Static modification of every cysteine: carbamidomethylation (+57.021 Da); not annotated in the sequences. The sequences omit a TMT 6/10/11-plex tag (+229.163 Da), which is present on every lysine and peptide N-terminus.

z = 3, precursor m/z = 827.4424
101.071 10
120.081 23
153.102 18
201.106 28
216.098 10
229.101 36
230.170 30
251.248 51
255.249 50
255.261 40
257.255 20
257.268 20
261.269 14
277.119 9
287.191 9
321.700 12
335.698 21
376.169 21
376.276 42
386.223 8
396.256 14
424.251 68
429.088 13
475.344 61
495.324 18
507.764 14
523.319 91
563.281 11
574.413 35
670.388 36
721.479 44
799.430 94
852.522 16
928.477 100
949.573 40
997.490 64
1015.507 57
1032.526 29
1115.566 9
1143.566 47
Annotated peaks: y(1)+ +K 376.28 | y(2)+ +V 475.34 | y(3)+ +V 574.41 | y(4)+ +F 721.48 | y(5)+ +M 852.52 | y(6)+ +P 949.57 | b(1)+ +G 287.19 | b(2)+ +H 424.25 | b(3)+ +V 523.32 | b(4)+ +F 670.39 | b(4)++ 335.70 | b(5)+ +E 799.43 | b(6)+ +E 928.48 | b(7)+ +S 1015.51 | b(8)+ +Q 1143.57 | b(7)-H2O+ 997.49 | b(8)-H2O++ 563.28 | a(2)+ 396.26 | a(3)+ 495.32 | a(8)+ 1115.57 | internal PM-CO 201.11 | internal SQ 216.10 | internal PM 229.10 | internal FE 277.12 | internal PMF 376.17 | imm. Q 101.07 | imm. F 120.08 | cleaved tag 230.17
Possible identities:
1. GHVFEESQVMGTPMFVVK [99%]
Chemical formula: C107[13C]8H180N24[15N]2O30S2 | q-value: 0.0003 | Measured neutral mass: 2479.305 Da | Residues the ladder does not order: V9-T12

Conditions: The sample comes from Cyprinodon variegatus. Recorded for this sample: run type: fraction series; material: liver; sex: male; TMT mix: 5 ethinyl estradiol 100 ng/L pools and 5 solvent control (DMSO) pools; time: 7 days exposure. Digest: trypsin. Measured on LTQ Orbitrap Elite.